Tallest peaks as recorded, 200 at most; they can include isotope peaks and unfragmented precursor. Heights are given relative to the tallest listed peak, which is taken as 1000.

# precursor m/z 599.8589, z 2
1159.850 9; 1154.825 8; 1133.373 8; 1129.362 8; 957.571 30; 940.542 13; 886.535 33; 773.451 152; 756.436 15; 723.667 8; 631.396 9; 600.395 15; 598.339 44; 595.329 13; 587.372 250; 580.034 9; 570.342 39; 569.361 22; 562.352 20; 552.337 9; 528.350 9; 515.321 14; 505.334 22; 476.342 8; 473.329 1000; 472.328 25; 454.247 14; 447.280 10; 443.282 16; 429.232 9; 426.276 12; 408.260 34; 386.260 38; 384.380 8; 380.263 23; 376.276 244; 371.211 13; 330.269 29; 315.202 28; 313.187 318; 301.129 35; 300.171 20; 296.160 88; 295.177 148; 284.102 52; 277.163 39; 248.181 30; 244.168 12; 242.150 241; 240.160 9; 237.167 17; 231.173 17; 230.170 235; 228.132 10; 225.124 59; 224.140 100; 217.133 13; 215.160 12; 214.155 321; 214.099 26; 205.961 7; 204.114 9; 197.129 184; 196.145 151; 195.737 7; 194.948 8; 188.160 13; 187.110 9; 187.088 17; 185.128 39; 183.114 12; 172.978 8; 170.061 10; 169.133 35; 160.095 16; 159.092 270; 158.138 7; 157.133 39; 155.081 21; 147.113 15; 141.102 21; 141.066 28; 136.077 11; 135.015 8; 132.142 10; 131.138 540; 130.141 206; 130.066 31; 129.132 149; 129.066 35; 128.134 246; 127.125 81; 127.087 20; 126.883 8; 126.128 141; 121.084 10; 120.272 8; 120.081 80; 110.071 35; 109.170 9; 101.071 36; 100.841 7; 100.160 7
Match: QLALWNPK(+229.16), probability 99%
Mods: a TMT 6/10/11-plex tag on K8 | Formula: C54[13C]4H92N13[15N]O13 | Calculated mass: 1197.7073 Da | Share of listed intensity explained: 78% | Cleavages seen: 6 of 7 | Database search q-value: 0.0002 | Protein match: Coronin-1C (Coro1c, Q9WUM4) | Residues: 244-251 | Organism: Mus musculus | Observed mass: 1197.703 Da | Residues the ladder does not order: Q1-L2
Assigned peaks: [(101.071, "a1"), (126.128, "tag reporter"), (127.125, "tag reporter"), (128.134, "tag reporter"), (129.132, "tag reporter"), (130.141, "tag reporter"), (131.138, "tag reporter"), (132.142, "tag reporter 13C"), (157.133, "LA-CO internal"), (158.138, "LA-CO internal 13C"), (159.092, "W immonium"), (160.095, "W immonium 13C"), (185.128, "LA internal"), (214.155, "a2"), (215.160, "a2 13C"), (224.140, "b2-H2O"), (225.124, "b2-NH3"), (230.170, "intact tag"), (231.173, "intact tag 13C"), (242.150, "b2"), (295.177, "b3-H2O"), (296.160, "b3-NH3"), (300.171, "LW internal"), (301.129, "WN internal"), (313.187, "b3"), (371.211, "ALW internal"), (376.276, "y1"), (408.260, "b4-H2O"), (426.276, "b4"), (473.329, "y2"), (569.361, "y3-H2O"), (570.342, "y3-NH3"), (587.372, "y3"), (595.329, "b5-NH3"), (773.451, "y4"), (886.535, "y5"), (940.542, "y6-NH3"), (957.571, "y6")]

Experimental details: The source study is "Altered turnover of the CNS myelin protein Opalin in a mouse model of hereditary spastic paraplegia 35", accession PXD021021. The sample comes from Mus musculus. Experimental condition: material: brain myelin; mixed conditions: wild type and FA2H knockout at 6, 13 and 17 months. The peptides result from digestion with trypsin. Spectra were acquired on LTQ Orbitrap Velos. Note that fragments of known charge are reported as if singly charged.